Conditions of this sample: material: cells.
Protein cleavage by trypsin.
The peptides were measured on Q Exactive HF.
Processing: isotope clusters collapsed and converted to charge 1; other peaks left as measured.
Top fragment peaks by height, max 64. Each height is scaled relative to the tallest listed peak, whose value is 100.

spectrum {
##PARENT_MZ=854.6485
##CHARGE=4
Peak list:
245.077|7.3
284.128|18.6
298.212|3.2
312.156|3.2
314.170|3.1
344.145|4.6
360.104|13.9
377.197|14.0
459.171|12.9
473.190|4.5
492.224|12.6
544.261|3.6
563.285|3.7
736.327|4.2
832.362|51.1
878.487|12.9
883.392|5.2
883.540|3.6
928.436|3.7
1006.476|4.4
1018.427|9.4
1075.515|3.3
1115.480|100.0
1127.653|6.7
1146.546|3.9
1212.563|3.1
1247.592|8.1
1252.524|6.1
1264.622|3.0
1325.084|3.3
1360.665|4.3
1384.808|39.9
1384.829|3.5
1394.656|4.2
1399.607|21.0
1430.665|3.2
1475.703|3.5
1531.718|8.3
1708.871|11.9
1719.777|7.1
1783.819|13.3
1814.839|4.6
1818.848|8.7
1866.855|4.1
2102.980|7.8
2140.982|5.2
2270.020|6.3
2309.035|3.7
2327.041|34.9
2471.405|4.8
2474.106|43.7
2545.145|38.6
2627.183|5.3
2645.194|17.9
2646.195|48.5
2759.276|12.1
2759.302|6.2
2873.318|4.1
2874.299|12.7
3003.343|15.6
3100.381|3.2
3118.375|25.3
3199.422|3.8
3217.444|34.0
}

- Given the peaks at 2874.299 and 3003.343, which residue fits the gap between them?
  The match is glutamate (E): gap 129.044, residue mass 129.043.

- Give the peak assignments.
  * 245.077 = internal DE
* 298.212 = b3
* 314.170 = internal VVD
* 344.145 = internal VDE
* 360.104 = internal DED
* 377.197 = y3
* 459.171 = internal VDED
* 473.190 = internal DEDI
* 492.224 = y4
* 832.362 = y8
* 1006.476 = y18²⁺
* 1018.427 = y10
* 1115.480 = y11
* 1399.607 = y13
* 1783.819 = y16
* 2140.982 = y19
* 2270.020 = y20
* 2309.035 = y21-H2O
* 2327.041 = y21
* 2474.106 = y22
* 2545.145 = y23
* 2646.195 = y24
* 2759.276 = y25
* 2874.299 = y26
* 3003.343 = y27
* 3100.381 = y28-H2O
* 3118.375 = y28
* 3199.422 = y29-H2O
* 3217.444 = y29

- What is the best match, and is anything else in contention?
  VVVDEDITAFGEELDRLDFHPGEPGADDAMR
Match probability: 0.99
Competing matches: -